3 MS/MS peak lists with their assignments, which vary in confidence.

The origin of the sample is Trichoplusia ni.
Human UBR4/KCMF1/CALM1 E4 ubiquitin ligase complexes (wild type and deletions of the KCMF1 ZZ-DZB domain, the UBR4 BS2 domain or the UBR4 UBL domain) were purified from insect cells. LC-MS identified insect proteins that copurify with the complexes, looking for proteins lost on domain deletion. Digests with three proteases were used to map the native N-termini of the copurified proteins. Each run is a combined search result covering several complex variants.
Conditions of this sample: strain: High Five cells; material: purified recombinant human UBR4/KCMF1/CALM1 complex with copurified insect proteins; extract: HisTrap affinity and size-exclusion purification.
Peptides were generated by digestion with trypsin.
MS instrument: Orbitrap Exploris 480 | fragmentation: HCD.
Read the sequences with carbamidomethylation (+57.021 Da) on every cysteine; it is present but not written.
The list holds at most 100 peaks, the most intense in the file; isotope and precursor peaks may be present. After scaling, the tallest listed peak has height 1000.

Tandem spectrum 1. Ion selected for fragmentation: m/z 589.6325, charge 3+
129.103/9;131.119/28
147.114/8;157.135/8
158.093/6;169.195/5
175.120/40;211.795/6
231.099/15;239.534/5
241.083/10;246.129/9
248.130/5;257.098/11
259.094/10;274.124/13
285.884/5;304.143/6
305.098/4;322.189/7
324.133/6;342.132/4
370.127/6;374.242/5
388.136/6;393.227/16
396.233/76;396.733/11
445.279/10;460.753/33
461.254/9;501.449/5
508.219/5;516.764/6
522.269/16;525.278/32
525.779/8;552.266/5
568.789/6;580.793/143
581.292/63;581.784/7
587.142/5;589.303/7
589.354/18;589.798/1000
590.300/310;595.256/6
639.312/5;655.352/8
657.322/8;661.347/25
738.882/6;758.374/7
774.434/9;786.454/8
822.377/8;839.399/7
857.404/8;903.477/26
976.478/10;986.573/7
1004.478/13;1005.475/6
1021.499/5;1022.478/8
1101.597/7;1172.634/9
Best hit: LCPSHADSLNNLANIK
Match confidence: 90%
Competing matches: none
Calculated monoisotopic mass: 1765.8781 Da | Bonds covered: 9 of 15 | Protein match: protein O-GlcNAc transferase (LOC113498372, A0A7E5W1N0) | Species: Trichoplusia ni
Fragment assignments:
129.103,y1-H2O
147.114,y1
246.129,a2
274.124,b2
374.242,y3
445.279,y4
655.352,y12²⁺
738.882,y14-NH3²⁺
786.454,y7
986.573,y9
1101.597,y10
1172.634,y11

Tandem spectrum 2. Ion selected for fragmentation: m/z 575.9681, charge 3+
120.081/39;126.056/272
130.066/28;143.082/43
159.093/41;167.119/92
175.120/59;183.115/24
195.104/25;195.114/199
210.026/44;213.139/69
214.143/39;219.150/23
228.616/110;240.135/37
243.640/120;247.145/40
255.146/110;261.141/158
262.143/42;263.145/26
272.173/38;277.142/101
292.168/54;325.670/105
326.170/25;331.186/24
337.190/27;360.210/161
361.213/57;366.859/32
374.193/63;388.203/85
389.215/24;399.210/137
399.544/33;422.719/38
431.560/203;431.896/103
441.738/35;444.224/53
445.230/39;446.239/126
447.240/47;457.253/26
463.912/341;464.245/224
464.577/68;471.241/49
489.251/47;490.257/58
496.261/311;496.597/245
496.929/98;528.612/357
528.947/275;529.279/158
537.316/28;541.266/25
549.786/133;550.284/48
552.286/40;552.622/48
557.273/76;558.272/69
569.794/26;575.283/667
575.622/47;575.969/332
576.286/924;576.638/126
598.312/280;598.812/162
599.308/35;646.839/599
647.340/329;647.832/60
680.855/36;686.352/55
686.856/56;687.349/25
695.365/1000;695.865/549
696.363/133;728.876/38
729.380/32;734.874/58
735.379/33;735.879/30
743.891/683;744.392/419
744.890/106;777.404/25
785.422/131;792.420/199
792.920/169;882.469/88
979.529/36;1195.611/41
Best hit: unknown

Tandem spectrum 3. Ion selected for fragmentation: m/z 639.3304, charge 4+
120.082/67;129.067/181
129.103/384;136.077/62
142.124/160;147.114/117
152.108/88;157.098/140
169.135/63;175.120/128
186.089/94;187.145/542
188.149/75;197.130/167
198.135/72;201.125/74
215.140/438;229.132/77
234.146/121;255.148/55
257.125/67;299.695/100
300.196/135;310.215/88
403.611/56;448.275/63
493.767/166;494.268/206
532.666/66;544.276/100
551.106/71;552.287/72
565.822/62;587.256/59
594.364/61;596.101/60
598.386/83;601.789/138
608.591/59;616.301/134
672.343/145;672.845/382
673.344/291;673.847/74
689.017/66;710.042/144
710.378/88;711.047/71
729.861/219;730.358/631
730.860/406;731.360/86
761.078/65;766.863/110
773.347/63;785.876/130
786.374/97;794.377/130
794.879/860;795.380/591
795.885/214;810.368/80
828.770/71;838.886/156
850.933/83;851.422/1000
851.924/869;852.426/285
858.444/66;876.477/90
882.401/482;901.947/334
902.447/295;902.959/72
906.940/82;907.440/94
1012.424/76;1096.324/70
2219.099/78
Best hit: unassigned